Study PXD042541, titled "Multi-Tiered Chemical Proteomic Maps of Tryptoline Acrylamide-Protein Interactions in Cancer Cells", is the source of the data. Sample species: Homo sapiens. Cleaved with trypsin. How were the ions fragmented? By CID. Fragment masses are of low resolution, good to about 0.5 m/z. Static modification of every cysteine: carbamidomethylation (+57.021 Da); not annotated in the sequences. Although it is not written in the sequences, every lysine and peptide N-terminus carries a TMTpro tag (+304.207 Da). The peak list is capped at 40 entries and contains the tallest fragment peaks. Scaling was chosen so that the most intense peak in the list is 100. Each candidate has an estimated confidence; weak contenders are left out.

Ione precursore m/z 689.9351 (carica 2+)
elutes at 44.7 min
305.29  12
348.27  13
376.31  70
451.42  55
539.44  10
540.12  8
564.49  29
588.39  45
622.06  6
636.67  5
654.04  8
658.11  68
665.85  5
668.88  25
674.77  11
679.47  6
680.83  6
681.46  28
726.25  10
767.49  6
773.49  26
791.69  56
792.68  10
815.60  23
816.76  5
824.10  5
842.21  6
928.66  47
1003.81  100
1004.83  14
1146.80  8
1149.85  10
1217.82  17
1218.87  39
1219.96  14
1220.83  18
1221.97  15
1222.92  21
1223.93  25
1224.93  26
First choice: APDNIIK
Estimated probability: 90%
Chemical formula: C50[13C]14H109N11[15N]4O17
Theoretical neutral mass: 1377.8477 Da
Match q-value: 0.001
Order taken from the database: P2-D3, N4-I5
Peak assignments:
ion	m/z
y1	451.42
y2	564.49
y4	791.69
y6	1003.81
b1	376.31
b3	588.39
b5	815.60
b6	928.66
a1	348.27
precursor-H2O^2+	680.83
y4 M+1	792.68
b5 M+1	816.76
y6 M+1	1004.83